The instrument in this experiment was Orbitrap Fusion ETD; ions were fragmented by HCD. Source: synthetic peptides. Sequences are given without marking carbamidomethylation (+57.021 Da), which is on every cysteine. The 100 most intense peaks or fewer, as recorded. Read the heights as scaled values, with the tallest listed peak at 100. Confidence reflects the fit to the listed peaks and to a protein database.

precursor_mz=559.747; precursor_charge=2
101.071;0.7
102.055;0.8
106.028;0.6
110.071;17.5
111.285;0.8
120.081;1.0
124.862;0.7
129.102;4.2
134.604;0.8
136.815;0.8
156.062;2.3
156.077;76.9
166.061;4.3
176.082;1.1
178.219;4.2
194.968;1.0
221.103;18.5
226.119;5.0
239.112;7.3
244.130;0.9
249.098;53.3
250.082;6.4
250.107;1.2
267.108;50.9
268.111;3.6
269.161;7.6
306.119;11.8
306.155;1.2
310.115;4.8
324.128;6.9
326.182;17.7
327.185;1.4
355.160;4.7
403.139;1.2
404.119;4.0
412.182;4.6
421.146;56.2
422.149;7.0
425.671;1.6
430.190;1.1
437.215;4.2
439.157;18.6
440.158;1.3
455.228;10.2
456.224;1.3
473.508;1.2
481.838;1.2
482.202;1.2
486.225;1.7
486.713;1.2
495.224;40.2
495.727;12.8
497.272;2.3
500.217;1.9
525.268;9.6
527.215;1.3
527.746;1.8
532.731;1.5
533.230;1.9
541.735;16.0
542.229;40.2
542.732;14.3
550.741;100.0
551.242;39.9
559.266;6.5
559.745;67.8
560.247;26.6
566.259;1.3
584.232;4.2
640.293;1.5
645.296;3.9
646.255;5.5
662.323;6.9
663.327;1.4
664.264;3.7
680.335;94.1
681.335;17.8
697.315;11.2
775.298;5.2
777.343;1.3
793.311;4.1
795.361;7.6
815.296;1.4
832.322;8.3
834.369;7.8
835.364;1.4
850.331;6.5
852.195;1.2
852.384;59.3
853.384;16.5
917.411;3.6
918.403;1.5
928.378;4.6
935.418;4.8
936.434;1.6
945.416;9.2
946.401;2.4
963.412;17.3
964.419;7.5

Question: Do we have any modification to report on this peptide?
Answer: No, none.

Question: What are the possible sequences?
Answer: EHGDPQEGLH
Probability correct: 99%
Alternatives: -

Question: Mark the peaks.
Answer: 156.077 y_1, 269.161 y_2, 326.182 y_3, 455.228 y_4, 680.335 y_6, 795.361 y_7, 852.384 y_8, 495.224 y_9^2, 267.108 b_2, 324.128 b_3, 439.157 b_4, 664.264 b_6, 793.311 b_7, 850.331 b_8, 425.671 b_8^2, 963.412 b_9, 437.215 y_4-18, 566.259 y_5-17, 662.323 y_6-18, 834.369 y_8-18, 486.713 y_9-17^2, 249.098 b_2-18, 306.119 b_3-18, 421.146 b_4-18, 646.255 b_6-18, 775.298 b_7-18, 832.322 b_8-18, 102.055 a_1, 239.112 a_2, 935.418 a_9, 550.741 p-18^2, 559.745 p^2, 226.119 int. PQ, 310.115 int. HGD, 355.160 int. PQE, 412.182 int. PQEG, 525.268 int. PQEGL, 101.071 immonium Q, 110.071 immonium H, 268.111 b_2 isotope, 327.185 y_3 isotope, 422.149 b_4-18 isotope, 440.158 b_4 isotope, 456.224 y_4 isotope, 495.727 y_9^2 isotope, 551.242 p-18^2 isotope, 560.247 p^2 isotope, 663.327 y_6-18 isotope, 681.335 y_6 isotope, 835.364 y_8-18 isotope, 853.384 y_8 isotope, 936.434 a_9 isotope, 964.419 b_9 isotope

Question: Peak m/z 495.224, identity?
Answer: Assignment for m/z 495.224: y_9^2, i.e. the last 9 residues (HGDPQEGLH), charge 2+.

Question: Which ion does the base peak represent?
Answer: The identity of the m/z 550.741 peak is p-18^2: the whole peptide after loss of water.

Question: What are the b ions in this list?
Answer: b2, b3, b4, b6, b7, b8 and b9.

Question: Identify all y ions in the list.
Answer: y1, y2, y3, y4, y6, y7, y8 and y9.